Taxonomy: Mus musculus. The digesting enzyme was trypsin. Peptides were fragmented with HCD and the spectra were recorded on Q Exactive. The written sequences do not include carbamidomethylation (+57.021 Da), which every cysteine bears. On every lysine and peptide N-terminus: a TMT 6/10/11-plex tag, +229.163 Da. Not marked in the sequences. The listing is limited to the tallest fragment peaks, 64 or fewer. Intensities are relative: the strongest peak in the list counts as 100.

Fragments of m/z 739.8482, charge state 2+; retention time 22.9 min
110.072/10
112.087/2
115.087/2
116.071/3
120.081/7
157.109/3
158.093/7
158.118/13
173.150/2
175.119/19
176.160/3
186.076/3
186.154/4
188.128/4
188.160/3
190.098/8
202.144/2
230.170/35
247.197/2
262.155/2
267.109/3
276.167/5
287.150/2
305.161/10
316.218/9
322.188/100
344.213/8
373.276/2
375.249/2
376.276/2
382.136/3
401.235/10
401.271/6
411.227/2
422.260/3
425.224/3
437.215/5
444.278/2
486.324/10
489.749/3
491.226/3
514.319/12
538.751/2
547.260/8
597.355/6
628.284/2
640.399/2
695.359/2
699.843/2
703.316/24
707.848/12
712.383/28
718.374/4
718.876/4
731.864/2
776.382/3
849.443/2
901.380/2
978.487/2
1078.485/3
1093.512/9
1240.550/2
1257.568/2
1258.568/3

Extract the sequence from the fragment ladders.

Charge 2+ and m/z 739.8482 put the neutral mass of the precursor at 1477.682 Da.

Take water plus a proton (19.018) as the start and read the y series from the C-terminus:
y1 175.119: +156.101 = R
y2 322.188: +147.069 = F
y3 437.215: +115.027 = D
y5 703.316: +266.101 = possibly E + H
Step from the last y ion to MH+: 775.37 = an open gap

b ladder from the N-terminus, baseline proton = 1.007:
b1 344.213: +343.206 = N with the terminal +229.16
b2 401.235: +57.022 = G
b3 514.319: +113.084 = L/I
b5 776.382: +262.063 = possibly D + M(+15.99), or M + M

Result: NGL<262.063><266.101>DFR, incomplete where a mass is shown. L is written for L/I.

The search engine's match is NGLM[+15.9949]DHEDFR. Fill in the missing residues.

The gap of 262.063 is M[+15.9949]D, calculated 262.062.
The gap of 266.101 is HE, calculated 266.102.
Whole peptide: calculated 1477.682 Da, measured 1477.682.

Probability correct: 0.99
Identified fragments:
imm. H: 110.072
imm. R-NH3: 112.087
imm. F: 120.081
y1-H2O: 157.109
y1-NH3: 158.093
y1: 175.119
whole tag: 230.170
int(HE): 267.109
y2-NH3: 305.161
a1: 316.218
y2: 322.188
b1: 344.213
int(DHE): 382.136
b2: 401.235
y3: 437.215
a3: 486.324
b3: 514.319
b4-CH4SO: 597.355
y5: 703.316
parent-CH4SO++: 707.848
b5-CH4SO: 712.383
b5: 776.382
b6-CH4SO: 849.443
y7-CH4SO: 901.380
b7-CH4SO: 978.487
b8-CH4SO: 1093.512